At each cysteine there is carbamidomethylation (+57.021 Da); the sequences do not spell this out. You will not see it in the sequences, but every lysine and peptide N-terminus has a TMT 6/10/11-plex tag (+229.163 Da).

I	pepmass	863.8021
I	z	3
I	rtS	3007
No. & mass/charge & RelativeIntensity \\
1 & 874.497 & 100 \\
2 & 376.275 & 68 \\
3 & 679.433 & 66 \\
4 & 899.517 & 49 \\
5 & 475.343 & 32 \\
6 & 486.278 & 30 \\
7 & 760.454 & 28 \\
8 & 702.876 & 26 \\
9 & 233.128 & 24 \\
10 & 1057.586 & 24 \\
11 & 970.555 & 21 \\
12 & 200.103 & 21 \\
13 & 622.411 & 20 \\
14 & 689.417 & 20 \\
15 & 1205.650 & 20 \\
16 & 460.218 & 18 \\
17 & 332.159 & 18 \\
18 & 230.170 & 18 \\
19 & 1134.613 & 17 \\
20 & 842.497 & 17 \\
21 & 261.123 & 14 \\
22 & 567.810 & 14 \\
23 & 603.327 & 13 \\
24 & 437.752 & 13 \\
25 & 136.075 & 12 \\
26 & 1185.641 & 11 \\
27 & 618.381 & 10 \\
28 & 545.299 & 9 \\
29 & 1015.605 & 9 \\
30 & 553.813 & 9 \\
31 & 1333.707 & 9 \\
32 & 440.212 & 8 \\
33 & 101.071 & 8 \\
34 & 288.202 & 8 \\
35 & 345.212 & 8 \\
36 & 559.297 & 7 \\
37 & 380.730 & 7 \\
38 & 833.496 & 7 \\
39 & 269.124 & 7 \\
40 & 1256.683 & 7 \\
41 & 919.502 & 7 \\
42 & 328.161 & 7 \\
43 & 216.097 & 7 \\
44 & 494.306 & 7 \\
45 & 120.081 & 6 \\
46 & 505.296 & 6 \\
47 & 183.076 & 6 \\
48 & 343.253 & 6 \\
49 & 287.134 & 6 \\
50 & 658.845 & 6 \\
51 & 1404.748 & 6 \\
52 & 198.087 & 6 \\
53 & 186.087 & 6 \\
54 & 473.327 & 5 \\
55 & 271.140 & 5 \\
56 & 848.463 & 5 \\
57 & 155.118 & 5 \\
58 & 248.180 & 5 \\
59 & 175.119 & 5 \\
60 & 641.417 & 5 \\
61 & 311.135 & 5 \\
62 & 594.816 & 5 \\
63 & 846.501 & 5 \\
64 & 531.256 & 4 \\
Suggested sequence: FQLAANPYAQAQSAGYGFVK
Probability correct: 99%
Error: +2.0 ppm; Matched intensity: 75%; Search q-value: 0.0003; Precursor neutral mass: 2588.384 Da; Order not fixed by the main ion series: F1-Q2, P7-Y8
Peaks accounted for: 101.071 Q immonium, 120.081 F immonium, 136.075 Y immonium, 186.087 int. AN, 198.087 int. QS-H2O, 200.103 int. AQ, 216.097 int. QS, 230.170 intact tag, 233.128 int. PY-CO, 261.123 int. PY, 269.124 int. AQS-H2O, 271.140 int. AQA, 287.134 int. AQS, 328.161 int. QAQ, 332.159 int. PYA, 376.275 y1, 460.218 int. PYAQ, 475.343 y2, 505.296 b2, 531.256 int. PYAQA, 618.381 b3, 622.411 y3, 679.433 y4, 689.417 b4, 760.454 b5, 842.497 y5, 846.501 a6, 874.497 b6, 899.517 y6, 970.555 y7, 1057.586 y8, 1134.613 b8, 1185.641 y9, 1205.650 b9, 1256.683 y10, 1333.707 b10, 1404.748 b11

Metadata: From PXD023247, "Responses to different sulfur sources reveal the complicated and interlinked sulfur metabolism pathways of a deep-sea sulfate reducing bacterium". The sample under study is from Oceanidesulfovibrio marinus. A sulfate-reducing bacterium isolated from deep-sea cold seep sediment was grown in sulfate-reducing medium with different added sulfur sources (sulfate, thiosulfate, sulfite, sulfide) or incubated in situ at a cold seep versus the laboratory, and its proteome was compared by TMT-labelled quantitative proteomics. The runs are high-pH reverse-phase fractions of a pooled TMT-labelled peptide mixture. Recorded for this sample: run type: fraction series; strain: CS1; material: cells. Proteins were digested with trypsin. These are HCD spectra acquired on Q Exactive Plus.